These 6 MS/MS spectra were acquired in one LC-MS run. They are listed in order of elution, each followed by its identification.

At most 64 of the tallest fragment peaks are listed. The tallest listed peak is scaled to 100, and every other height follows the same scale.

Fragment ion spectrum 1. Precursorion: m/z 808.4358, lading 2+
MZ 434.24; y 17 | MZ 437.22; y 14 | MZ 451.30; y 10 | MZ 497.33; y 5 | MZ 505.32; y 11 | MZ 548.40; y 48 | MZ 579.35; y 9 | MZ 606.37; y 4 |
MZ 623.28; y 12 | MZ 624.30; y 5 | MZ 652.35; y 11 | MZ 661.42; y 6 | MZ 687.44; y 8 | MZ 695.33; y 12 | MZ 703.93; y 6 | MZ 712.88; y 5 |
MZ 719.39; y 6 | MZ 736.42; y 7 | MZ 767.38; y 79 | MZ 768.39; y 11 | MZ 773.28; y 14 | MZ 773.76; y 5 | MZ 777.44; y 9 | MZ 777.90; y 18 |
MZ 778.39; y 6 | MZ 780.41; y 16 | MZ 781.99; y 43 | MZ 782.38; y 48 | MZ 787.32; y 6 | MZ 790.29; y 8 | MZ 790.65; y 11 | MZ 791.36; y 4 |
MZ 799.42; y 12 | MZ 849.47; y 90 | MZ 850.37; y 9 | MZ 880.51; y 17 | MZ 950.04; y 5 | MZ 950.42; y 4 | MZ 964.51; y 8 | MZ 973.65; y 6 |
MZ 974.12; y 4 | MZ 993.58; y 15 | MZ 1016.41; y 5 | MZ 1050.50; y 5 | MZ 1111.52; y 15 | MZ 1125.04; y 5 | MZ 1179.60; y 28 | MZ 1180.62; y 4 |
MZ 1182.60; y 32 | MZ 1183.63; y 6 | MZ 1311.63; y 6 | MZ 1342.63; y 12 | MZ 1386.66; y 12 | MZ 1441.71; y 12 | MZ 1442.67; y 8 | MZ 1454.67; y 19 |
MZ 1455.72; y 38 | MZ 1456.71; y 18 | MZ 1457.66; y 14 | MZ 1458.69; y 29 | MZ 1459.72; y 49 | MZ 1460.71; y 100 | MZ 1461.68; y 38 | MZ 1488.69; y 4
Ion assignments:
mz,ion
437.22,y(3) +YVR
623.28,y(5) +GE
736.42,y(6) +L
849.47,y(7) +L
964.51,y(8) +D
1111.52,y(9) +F
1182.60,y(10) +A
434.24,b(1) +(+304.21)-E
505.32,b(2) +A
652.35,b(3) +F
767.38,b(4) +D
880.51,b(5) +L
993.58,b(6) +L
1050.50,b(7) +G
1179.60,b(8) +E
1342.63,b(9) +Y
1441.71,b(10) +V
606.37,y(5)-NH3
719.39,y(6)-NH3
799.42,precursor-H2O^2+
768.39,b(4) iso1
850.37,y(7) iso1
1180.62,b(8) iso1
1183.63,y(10) iso1
1442.67,b(10) iso1
Sequences that fit:
#1 (+304.21)-EAFDLLGEYVR (very strong, 99%)
PTMs: a TMTpro tag on the N-terminus

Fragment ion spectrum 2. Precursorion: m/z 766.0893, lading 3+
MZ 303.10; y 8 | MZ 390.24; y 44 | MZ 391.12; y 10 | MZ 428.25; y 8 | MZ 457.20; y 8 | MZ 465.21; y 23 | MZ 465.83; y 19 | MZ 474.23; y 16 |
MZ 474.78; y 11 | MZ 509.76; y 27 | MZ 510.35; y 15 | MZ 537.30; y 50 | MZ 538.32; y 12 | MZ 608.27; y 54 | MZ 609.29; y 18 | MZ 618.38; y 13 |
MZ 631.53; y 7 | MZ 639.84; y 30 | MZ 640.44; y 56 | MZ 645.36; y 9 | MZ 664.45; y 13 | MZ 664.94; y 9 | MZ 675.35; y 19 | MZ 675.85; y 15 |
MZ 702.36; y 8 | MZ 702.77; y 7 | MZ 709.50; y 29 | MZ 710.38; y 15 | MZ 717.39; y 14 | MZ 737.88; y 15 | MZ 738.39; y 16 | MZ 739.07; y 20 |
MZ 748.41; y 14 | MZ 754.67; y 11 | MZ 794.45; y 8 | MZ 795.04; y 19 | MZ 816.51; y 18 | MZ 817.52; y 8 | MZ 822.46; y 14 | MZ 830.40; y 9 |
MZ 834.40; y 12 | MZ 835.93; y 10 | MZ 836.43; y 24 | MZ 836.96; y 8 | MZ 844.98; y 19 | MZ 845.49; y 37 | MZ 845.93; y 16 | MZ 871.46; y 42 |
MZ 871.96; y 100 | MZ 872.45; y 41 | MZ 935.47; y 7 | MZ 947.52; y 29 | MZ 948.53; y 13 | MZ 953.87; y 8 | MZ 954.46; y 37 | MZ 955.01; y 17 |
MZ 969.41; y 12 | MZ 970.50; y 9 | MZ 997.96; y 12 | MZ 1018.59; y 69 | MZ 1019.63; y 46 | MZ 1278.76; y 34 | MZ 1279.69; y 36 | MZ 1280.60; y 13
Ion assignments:
mz,ion
303.10,y(2) +QR
390.24,y(3) +S
537.30,y(4) +F
608.27,y(5) +A
709.50,y(6) +T
822.46,y(7) +L
969.41,y(8) +M(+15.99)
1278.76,y(11) +PVL
639.84,y(11)^2+
675.35,y(12)^2+ +A
618.38,b(3) +(+304.21)-IAE
834.40,b(5) +ES
947.52,b(6) +I
1018.59,b(7) +A
664.45,b(10)^2+ +PVL
738.39,b(11)^2+ +M(+15.99)
794.45,b(12)^2+ +L
844.98,b(13)^2+ +T
954.46,b(15)^2+ +AF
816.51,b(5)-H2O
871.46,b(14)-H2O^2+
391.12,y(3) iso1
538.32,y(4) iso1
609.29,y(5) iso1
710.38,y(6) iso1
817.52,b(5)-H2O iso1
948.53,b(6) iso1
970.50,y(8) iso1
1019.63,b(7) iso1
Sequences that fit:
#1 (+304.21)-IAEESIAPVLM(+15.99)LTAFSQR (very strong, 99%)
PTMs: a TMTpro tag on the N-terminus and oxidation on M11

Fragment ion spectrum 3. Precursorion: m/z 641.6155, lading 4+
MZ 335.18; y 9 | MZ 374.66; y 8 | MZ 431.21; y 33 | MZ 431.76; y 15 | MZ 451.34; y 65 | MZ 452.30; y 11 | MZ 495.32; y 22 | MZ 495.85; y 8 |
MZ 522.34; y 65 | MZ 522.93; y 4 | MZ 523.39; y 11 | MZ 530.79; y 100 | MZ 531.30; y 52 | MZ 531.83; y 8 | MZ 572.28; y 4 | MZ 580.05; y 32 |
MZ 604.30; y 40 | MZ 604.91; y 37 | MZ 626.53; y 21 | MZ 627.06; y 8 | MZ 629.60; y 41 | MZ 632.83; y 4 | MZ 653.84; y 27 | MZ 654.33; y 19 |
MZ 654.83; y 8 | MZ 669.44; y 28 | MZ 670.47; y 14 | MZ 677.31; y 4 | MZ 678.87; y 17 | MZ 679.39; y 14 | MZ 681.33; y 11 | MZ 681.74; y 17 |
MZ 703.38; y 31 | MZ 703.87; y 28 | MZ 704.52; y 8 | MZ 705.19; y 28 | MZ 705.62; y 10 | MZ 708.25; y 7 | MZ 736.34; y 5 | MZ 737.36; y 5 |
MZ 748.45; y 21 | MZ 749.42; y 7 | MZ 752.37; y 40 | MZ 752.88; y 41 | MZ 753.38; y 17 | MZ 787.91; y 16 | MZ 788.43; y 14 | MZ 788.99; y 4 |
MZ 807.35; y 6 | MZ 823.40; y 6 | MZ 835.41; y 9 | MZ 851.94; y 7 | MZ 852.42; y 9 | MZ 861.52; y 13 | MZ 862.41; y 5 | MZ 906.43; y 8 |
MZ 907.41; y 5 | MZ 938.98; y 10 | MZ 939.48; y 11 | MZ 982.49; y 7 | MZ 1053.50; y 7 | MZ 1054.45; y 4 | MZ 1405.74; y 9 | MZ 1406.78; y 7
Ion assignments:
mz,ion
451.34,y(1) +K(+304.21)
522.34,y(2) +A
669.44,y(3) +F
335.18,y(3)^2+
580.05,y(8)^2+
629.60,y(9)^2+ +V
678.87,y(10)^2+ +V
752.88,y(11)^2+ +F
788.43,y(12)^2+ +A
852.42,y(13)^2+ +Q
677.31,b(4)
748.45,b(5) +A
861.52,b(6) +L
604.30,b(9)^2+ +QAF
653.84,b(10)^2+ +V
1405.74,b(11) +V
703.38,b(11)^2+
938.98,b(16)-H2O^2+
452.30,y(1) iso1
670.47,y(3) iso1
749.42,b(5) iso1
862.41,b(6) iso1
1406.78,b(11) iso1
Sequences that fit:
#1 (+304.21)-TGDVALQAFVVPAASYFAK(+304.21) (very strong, 99%)
PTMs: a TMTpro tag on the N-terminus and a TMTpro tag on K19

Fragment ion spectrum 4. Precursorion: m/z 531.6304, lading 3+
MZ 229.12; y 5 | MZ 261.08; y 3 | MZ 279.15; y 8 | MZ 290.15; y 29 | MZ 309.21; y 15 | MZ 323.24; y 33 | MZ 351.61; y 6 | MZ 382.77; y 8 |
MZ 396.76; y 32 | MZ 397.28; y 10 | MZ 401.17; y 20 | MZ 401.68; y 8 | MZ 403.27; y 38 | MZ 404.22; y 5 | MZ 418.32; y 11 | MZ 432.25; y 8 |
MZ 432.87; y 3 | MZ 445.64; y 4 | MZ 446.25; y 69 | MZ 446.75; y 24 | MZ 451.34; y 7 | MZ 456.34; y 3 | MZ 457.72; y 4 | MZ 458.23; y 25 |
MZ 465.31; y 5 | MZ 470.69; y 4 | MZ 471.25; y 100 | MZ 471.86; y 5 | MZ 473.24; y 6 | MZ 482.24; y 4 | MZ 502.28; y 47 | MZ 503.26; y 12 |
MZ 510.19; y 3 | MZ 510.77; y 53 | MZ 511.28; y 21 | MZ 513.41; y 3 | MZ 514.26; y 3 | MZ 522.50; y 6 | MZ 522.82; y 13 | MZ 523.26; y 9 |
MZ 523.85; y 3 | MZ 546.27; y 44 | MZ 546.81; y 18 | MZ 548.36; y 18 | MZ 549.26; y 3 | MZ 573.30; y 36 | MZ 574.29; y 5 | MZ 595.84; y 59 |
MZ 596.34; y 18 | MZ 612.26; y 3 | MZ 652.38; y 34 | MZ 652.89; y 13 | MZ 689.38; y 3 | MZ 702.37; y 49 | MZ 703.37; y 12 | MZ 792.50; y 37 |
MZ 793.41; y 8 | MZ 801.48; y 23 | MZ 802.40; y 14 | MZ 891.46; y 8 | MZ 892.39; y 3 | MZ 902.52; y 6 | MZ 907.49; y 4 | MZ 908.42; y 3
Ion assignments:
mz,ion
290.15,y(2) +DR
403.27,y(3) +L
502.28,y(4) +V
573.30,y(5) +A
702.37,y(6) +E
351.61,y(6)^2+
801.48,y(7) +V
401.17,y(7)^2+
523.26,y(9)^2+ +PF
548.36,b(2) +(+304.21)-GW
792.50,b(4) +PF
891.46,b(5) +V
446.25,b(5)^2+
510.77,b(6)^2+ +E
546.27,b(7)^2+ +A
595.84,b(8)^2+ +V
652.38,b(9)^2+ +L
404.22,y(3) iso1
503.26,y(4) iso1
549.26,b(2) iso1
574.29,y(5) iso1
703.37,y(6) iso1
793.41,b(4) iso1
802.40,y(7) iso1
892.39,b(5) iso1
Sequences that fit:
#1 (+304.21)-GWPFVEAVLDR (very strong, 99%)
PTMs: a TMTpro tag on the N-terminus

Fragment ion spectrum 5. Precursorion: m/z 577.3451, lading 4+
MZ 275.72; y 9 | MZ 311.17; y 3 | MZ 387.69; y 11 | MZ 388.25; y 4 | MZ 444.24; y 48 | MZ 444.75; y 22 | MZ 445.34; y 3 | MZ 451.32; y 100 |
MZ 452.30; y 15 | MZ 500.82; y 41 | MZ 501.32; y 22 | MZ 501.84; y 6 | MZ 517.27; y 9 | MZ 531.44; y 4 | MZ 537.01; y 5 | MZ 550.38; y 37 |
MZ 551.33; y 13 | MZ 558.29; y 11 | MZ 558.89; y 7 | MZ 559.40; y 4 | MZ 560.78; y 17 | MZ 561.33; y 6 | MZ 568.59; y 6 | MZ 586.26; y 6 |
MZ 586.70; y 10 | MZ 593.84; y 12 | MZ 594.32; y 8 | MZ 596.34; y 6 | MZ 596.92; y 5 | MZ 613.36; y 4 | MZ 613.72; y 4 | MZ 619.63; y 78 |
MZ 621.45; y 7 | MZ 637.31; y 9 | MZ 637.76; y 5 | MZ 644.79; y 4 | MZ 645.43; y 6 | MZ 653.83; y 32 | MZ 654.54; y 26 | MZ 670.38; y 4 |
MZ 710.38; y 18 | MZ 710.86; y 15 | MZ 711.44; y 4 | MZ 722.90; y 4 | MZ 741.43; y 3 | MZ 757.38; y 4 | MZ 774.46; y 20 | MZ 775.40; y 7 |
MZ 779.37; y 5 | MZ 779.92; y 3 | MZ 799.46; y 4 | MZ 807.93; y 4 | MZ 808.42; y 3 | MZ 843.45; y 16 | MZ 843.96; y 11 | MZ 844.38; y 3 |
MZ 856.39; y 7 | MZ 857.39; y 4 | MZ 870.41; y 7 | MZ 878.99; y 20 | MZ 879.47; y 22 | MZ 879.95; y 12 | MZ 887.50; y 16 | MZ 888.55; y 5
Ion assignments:
mz,ion
451.32,y(1) +K(+304.21)
550.38,y(2) +V
275.72,y(2)^2+
621.45,y(3) +A
517.27,y(8)^2+
560.78,y(9)^2+ +S
596.34,y(10)^2+ +A
653.83,y(11)^2+ +D
710.38,y(12)^2+ +L
531.44,b(2) +(+304.21)-LL
645.43,b(3) +N
774.46,b(4) +E
887.50,b(5) +L
444.24,b(5)^2+
500.82,b(6)^2+ +L
593.84,b(8)^2+ +DA
637.31,b(9)^2+ +S
843.45,b(14)^2+
878.99,b(15)^2+ +A
452.30,y(1) iso1
551.33,y(2) iso1
775.40,b(4) iso1
Sequences that fit:
#1 (+304.21)-LLNELLDASNGLGAAVK(+304.21) (very strong, 99%)
PTMs: a TMTpro tag on the N-terminus and a TMTpro tag on K17

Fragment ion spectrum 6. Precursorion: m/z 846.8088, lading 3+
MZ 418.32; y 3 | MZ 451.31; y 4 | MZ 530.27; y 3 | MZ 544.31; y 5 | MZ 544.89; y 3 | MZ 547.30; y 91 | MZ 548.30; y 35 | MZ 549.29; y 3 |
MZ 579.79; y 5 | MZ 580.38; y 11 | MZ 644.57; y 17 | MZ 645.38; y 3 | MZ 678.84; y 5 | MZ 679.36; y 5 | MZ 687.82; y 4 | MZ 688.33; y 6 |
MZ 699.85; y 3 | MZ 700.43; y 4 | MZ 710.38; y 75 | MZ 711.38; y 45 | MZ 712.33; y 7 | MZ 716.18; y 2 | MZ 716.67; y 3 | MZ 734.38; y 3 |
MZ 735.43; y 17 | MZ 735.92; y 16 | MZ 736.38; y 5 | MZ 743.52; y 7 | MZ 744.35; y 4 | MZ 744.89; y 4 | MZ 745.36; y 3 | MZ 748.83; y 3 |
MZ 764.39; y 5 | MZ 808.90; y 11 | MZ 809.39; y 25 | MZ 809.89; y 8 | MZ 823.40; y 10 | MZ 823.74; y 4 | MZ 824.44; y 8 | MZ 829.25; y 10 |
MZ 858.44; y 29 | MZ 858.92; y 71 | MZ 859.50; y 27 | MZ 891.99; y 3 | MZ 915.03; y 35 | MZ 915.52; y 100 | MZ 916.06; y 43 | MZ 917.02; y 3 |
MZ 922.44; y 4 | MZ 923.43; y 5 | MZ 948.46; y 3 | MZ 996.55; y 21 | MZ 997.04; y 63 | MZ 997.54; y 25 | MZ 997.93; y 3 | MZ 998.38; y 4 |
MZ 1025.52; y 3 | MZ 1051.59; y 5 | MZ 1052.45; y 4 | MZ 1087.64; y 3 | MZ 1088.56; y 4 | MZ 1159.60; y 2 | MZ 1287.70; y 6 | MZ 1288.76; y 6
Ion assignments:
mz,ion
547.30,y(4)
710.38,y(5) +Y
823.40,y(6) +L
922.44,y(7) +V
1051.59,y(8) +E
418.32,b(1) +(+304.21)-I
743.52,b(4) +LIV
1087.64,b(8)
1287.70,b(10) +AE
809.39,b(13)^2+ +SLE
858.92,b(14)^2+ +V
915.52,b(15)^2+ +L
997.04,b(16)^2+ +Y
530.27,y(4)-NH3
735.43,b(12)-H2O^2+
644.57,b(10)^2+ or b(3)
548.30,y(4) iso1
711.38,y(5) iso1
1288.76,b(10) iso1
Sequences that fit:
#1 (+304.21)-ILIVTGDAAESLEVLYPFQR (very strong, 99%)
PTMs: a TMTpro tag on the N-terminus

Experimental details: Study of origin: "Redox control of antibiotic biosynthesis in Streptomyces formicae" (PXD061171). organism=Streptomyces formicae. Biomass from SFM agar (5 days, cellophane) lysed in SDS, chloroform/methanol precipitation, trypsin digestion in SDC, TMT16plex labelling, pooled, high-pH reversed-phase fractionation, LC-MS/MS on Orbitrap Eclipse. Sample details: material: whole-cell biomass; medium: SFM agar; time: 5 days growth. Proteins were digested with trypsin. The instrument was Orbitrap Eclipse, and the fragmentation method was CID. MS2 resolution: low (0.5 m/z tolerance).